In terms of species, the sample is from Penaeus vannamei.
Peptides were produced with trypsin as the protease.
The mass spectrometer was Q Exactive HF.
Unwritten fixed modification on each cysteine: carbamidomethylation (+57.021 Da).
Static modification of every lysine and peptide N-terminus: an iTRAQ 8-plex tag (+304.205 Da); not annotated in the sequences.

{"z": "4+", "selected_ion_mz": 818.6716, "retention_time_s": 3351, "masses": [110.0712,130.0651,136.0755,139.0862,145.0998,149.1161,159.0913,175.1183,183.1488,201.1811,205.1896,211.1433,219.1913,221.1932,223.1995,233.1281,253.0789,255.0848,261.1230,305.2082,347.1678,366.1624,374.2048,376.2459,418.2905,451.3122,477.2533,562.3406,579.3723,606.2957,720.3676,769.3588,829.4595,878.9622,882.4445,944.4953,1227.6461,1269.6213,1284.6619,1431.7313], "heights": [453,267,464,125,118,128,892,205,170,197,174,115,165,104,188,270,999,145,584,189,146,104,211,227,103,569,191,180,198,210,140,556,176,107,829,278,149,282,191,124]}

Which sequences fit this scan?
GDEYLWSGGVVPYIFGPSVDSYQK
Estimated confidence: high, 99%
Next best: none

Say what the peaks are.
136.0755,immonium Y
159.0913,immonium W
233.1281,PY-CO internal
261.1230,PY internal
305.2082,whole tag
374.2048,PYI internal
451.3122,y(1)
477.2533,b(2)
562.3406,y(2)-NH3
579.3723,y(2)
606.2957,b(3)
769.3588,b(4)
829.4595,y(4)
882.4445,b(5)
944.4953,y(5)
1227.6461,y(8)
1269.6213,b(9)
1284.6619,y(9)
1431.7313,y(10)

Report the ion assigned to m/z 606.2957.
m/z 606.2957 represents b(3), namely the first 3 residues (GDE), charge 1+.